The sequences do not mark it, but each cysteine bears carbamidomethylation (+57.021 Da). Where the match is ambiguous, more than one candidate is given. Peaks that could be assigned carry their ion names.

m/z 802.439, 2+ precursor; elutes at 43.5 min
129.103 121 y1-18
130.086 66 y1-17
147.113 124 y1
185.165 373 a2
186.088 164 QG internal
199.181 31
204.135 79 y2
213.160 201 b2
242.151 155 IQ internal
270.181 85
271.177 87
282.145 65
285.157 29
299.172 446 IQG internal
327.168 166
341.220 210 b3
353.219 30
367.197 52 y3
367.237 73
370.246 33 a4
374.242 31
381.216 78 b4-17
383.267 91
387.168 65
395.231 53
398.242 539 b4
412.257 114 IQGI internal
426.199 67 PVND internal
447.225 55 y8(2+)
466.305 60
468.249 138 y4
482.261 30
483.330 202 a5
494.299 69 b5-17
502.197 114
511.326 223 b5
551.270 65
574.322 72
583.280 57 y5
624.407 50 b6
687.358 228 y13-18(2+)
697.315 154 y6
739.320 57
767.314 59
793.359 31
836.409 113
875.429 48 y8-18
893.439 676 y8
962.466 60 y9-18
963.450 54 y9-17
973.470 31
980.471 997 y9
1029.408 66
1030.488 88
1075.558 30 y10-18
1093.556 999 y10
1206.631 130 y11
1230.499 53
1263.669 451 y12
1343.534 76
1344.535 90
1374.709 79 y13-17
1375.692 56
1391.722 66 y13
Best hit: VIQGIISPVNDTYGK (prob. 0.99)
Modifications: none
Source protein: Nicotinamide/nicotinic acid mononucleotide adenylyltransferase 3 (NMNAT3, Q96T66)
Protein positions: 41-55
Protein's organism: Homo sapiens
Measured neutral mass: 1602.863 Da
Residues whose order the peaks leave open: V1-I2, P8-V9

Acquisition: Sampled organism(s): Homo sapiens. Fragmentation technique: HCD.